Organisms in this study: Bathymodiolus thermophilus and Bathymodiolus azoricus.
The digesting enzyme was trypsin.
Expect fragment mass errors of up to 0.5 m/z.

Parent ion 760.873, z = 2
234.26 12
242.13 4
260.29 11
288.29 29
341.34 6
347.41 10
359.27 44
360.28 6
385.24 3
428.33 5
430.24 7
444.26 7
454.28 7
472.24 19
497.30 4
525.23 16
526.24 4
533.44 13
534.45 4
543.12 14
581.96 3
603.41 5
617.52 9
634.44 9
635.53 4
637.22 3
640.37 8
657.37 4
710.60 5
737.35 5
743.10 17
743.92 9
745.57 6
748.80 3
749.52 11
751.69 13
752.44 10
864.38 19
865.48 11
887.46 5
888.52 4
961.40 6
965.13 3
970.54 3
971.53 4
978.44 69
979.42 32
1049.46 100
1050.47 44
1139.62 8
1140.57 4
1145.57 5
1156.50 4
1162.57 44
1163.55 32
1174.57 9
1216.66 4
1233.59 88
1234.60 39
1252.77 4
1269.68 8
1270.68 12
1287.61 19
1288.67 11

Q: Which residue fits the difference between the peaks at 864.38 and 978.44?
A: A difference of 114.06 is observed; it matches asparagine (N), residue mass 114.04.

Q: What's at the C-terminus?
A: Lysine, written K.

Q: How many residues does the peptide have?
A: It has 13 residues.

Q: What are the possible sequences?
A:
#1 TWALANDDTWISK, probability 99%

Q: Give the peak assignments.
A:
y2 234.26
a2 260.29
b2 288.29
b3-H2O 341.34
y3 347.41
b3 359.27
b3 13C 360.28
a4 444.26
b4-H2O 454.28
b4 472.24
b5-H2O or y9++ 525.23
y4 533.44
y4 13C 534.45
b5 543.12
y10++ 581.96
y11++ 617.52
y5 634.44
y5 13C 635.53
b6-NH3 640.37
b6 657.37
y12++ 710.60
y6 749.52
prec-H2O++ 751.69
y7 864.38
y7 13C 865.48
b8 887.46
y8-NH3 961.40
b9-H2O 970.54
b9-NH3 971.53
y8 978.44
y8 13C 979.42
y9 1049.46
y9 13C 1050.47
y10-NH3 1145.57
b10-H2O 1156.50
y10 1162.57
y10 13C 1163.55
b10 1174.57
y11-NH3 1216.66
y11 1233.59
y11 13C 1234.60
b11-H2O 1269.68
b11-NH3 1270.68
b11 1287.61
b11 13C 1288.67

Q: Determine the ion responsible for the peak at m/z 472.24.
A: At m/z 472.24: b4, corresponding to the first 4 residues (TWAL), charge 1+.

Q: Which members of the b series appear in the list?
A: b2, b3, b4, b5, b6, b8, b10 and b11.